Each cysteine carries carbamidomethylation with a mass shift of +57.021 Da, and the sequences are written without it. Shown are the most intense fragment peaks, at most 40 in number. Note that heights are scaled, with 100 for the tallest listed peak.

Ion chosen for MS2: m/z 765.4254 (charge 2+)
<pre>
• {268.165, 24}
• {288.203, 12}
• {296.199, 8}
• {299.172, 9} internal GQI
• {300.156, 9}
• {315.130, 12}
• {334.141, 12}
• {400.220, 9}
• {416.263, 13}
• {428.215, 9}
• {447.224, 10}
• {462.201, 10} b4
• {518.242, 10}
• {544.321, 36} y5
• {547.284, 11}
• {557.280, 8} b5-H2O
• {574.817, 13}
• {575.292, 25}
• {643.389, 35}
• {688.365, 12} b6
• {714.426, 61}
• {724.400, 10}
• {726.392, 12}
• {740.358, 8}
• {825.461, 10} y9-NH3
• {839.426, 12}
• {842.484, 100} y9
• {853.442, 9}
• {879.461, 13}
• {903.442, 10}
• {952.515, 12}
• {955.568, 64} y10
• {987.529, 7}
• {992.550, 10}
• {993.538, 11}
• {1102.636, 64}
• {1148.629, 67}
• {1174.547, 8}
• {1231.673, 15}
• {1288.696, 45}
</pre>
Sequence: M[+15.9949]TNVLILGAGGQIAR (0.90)
Explained intensity: 30%; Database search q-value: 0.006; Residues whose order the peaks leave open: M1-V4, L7-G10, G11-R15

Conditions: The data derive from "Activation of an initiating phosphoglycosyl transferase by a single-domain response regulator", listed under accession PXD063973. Taxonomy: Myxococcus xanthus DK 1622. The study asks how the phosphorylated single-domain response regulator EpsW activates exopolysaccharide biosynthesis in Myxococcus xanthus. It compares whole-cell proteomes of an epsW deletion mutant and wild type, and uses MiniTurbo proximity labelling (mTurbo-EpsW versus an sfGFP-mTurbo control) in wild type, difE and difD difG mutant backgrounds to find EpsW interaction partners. Conditions of this sample: strain: DK1622 background; material: cells. The proteins were cleaved with trypsin. Acquisition details: instrument Orbitrap Exploris 480, fragmentation HCD.